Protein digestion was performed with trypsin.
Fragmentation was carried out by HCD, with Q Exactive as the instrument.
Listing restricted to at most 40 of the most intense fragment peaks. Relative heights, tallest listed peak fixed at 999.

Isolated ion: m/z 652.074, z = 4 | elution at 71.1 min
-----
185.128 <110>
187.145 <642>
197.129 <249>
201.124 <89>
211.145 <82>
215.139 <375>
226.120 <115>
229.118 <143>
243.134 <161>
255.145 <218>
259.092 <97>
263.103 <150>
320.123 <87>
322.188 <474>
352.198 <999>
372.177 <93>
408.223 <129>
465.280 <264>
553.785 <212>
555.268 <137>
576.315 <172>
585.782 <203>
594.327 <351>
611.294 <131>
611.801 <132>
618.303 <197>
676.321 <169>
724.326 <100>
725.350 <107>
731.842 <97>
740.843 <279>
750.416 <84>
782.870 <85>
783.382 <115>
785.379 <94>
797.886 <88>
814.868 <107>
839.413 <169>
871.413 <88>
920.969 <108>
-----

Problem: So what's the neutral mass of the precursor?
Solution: The value is 2604.267 Da, the product of (m/z − 1.00728) and 4.

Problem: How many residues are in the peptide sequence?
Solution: A total of 22 residues.

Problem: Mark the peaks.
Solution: 185.128 -> b(2), 197.129 -> internal PV, 201.124 -> internal VE-CO, 211.145 -> internal LP, 215.139 -> internal EL-CO, 229.118 -> internal VE, 243.134 -> internal EL, 255.145 -> y(2), 259.092 -> internal EE, 263.103 -> internal FD, 320.123 -> internal FDG, 352.198 -> y(3), 372.177 -> internal ELE, 465.280 -> y(4), 555.268 -> b(9)++, 576.315 -> y(5)-H2O, 594.327 -> y(5), 611.801 -> b(10)++, 676.321 -> b(11)++, 724.326 -> b(6), 731.842 -> b(12)-H2O++, 740.843 -> b(12)++, 750.416 -> y(7)

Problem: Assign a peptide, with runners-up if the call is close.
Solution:
* AIQC[Carbamidomethyl]HNKQELEELFDGVELPVH: 0.99

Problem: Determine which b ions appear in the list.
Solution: b2, b6, b9, b10, b11 and b12.